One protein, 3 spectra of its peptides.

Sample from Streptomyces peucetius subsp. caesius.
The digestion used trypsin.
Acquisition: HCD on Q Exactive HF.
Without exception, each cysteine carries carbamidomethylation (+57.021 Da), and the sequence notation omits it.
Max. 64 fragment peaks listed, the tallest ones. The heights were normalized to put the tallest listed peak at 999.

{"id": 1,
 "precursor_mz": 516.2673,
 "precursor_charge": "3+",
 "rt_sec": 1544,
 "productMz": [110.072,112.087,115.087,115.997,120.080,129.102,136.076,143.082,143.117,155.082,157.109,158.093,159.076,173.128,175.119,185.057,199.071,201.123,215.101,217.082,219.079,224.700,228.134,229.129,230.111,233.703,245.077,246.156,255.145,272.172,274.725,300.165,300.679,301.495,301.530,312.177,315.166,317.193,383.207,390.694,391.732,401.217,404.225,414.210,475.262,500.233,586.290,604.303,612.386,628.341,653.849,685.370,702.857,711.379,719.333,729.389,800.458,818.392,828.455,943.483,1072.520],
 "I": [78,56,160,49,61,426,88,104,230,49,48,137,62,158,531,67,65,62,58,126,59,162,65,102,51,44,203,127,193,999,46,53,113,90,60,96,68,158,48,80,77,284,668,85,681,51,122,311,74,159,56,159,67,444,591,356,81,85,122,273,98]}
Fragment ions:
ion	m/z
y1	175.119
y2	246.156
y3	317.193
y4	404.225
y5	475.262
y6	604.303
y7	719.333
y8	818.392
y13++	702.857
b2	143.082
b4	414.210
b6	628.341
b7	729.389
b8	828.455
b9	943.483
b10	1072.520
y1-H2O	157.109
y1-NH3	158.093
y2-NH3	229.129
y3-NH3	300.165
y6-H2O	586.290
b7-H2O	711.379
a2	115.087
a3	230.111
a8	800.458
internal AS	159.076
internal TV-CO	173.128
internal TV	201.123
internal VD	215.101
internal DE-CO	217.082
internal DE	245.077
imm R-NH3	112.087
Interpretation: AADRTLTVDEASAAR (0.99)

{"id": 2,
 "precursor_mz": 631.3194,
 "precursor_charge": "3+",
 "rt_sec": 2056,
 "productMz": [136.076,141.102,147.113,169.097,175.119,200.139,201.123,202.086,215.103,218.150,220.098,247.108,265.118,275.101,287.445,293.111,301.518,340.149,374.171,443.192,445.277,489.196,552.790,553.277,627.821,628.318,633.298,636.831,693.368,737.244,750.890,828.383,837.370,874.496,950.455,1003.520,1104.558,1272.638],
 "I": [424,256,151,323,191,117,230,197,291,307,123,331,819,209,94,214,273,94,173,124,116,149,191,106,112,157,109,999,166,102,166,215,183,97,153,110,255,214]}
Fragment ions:
ion	m/z
y1	147.113
y2	218.150
y4	445.277
y9	1003.520
y10	1104.558
y10++	552.790
y12	1272.638
y12++	636.831
y13++	693.368
y14++	750.890
b2	293.111
y2-H2O	200.139
y2-NH3	201.123
y12-H2O++	627.821
y12-NH3++	628.318
b2-H2O	275.101
b3-H2O	374.171
b4-H2O	489.196
a2	265.118
internal PA-CO	141.102
internal PA	169.097
internal VD	215.103
imm Y	136.076
Interpretation: EYVDLPATETGRDVQAK (0.99)

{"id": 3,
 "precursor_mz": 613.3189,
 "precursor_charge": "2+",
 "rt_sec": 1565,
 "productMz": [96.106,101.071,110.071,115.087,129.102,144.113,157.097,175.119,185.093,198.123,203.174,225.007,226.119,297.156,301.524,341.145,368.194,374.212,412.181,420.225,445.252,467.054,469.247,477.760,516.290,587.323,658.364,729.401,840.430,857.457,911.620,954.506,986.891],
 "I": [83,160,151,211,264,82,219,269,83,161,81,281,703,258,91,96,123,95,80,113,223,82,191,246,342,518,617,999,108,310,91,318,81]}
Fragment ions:
ion	m/z
y1	175.119
y3	374.212
y4	445.252
y5	516.290
y6	587.323
y7	658.364
y8	729.401
y9	857.457
y10	954.506
y10++	477.760
b2	157.097
y9-NH3	840.430
y10-NH3++	469.247
a2	129.102
internal PQ-CO	198.123
internal PQ	226.119
internal PQA	297.156
internal DPQ	341.145
internal PQAA	368.194
internal DPQA	412.181
imm Q	101.071
Interpretation: GVDPQAAAAAAQR (0.99)

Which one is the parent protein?
Phenylalanine--tRNA ligase beta subunit (pheT, A0ABY6I5A8).

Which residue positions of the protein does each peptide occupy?
EYVDLPATETGRDVQAK (10-26), GVDPQAAAAAAQR (378-390), AADRTLTVDEASAAR (805-819).

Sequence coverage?
The covered part amounts to 45 of 837 residues (5%).